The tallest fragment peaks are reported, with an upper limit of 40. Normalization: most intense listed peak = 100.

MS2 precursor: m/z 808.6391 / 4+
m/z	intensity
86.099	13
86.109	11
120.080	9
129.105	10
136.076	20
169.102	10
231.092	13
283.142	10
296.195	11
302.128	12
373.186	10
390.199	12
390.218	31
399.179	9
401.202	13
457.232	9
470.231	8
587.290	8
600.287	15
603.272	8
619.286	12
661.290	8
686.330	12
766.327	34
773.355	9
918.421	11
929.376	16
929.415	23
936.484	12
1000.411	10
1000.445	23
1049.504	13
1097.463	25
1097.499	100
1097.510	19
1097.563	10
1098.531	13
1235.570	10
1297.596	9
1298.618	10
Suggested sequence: LKEDAESYLGESVTEAVITVPAYFNDSQR
Probability: 90%
Not ruled out: none found
Mods: none | Chemical formula: C142H219N35O51 | Theoretical neutral mass: 3230.5619 Da | Backbone bonds with an ion: 11 of 28 | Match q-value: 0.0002 | From protein: Chaperone protein DnaK (dnaK, P55994) | Residues: 122-150
Annotation: 390.199 (y3 +SQR), 619.286 (y5 +ND), 766.327 (y6 +F), 929.415 (y7 +Y), 1000.445 (y8 +A), 1097.499 (y9 +P), 1297.596 (y11 +TV), 686.330 (b6), 773.355 (b7 +S), 1049.504 (b9 +YL), 1235.570 (b11 +GE), 373.186 (y3-NH3), 918.421 (b8-H2O), 1298.618 (b24-NH3^2), 401.202 (internal VTEA), 86.099 (Imm-L/I), 120.080 (Imm-F), 136.076 (Imm-Y)

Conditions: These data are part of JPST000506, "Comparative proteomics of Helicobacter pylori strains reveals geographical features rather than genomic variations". Recorded for this sample: organism: Helicobacter pylori. Digested with trypsin.